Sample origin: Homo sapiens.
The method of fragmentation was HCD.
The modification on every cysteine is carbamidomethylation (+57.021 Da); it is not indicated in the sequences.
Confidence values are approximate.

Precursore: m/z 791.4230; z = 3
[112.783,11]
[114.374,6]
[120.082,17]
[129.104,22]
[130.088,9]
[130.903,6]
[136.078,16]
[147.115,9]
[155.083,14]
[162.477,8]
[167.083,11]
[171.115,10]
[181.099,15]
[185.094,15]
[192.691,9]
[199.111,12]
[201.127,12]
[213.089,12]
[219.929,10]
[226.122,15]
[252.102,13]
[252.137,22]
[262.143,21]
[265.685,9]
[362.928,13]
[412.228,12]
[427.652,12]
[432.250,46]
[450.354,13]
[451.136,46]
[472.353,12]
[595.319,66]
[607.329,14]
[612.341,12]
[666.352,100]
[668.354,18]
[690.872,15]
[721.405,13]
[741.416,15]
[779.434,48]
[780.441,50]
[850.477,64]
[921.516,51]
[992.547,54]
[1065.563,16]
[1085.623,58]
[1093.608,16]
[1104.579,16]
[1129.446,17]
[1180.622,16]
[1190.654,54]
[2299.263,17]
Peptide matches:
#1 [+42.0106]-GLNVMRIINEPTAAAIAYGLDK - secure
Calculated mass: 2371.2570 Da
Intensity explained: 54%
Species: Homo sapiens
Precursor neutral mass: 2371.247 Da
Order not fixed by the main ion series: G1-E10, G19-L20
Fragment annotation: 666.352 -> y6, 595.319 -> y5, 850.477 -> y8, 992.547 -> y10, 1190.654 -> y12, 921.516 -> y9, 779.434 -> y7, 432.250 -> y4, 129.104 -> y1-H2O, 262.143 -> y2, 1104.579 -> b21-H2O(2+), 136.078 -> Imm-Y, 1093.608 -> y11, 181.099 -> internal PT-H2O, 690.872 -> b12(2+), 199.111 -> internal PT, 171.115 -> internal GL, 147.115 -> y1, 130.088 -> y1-NH3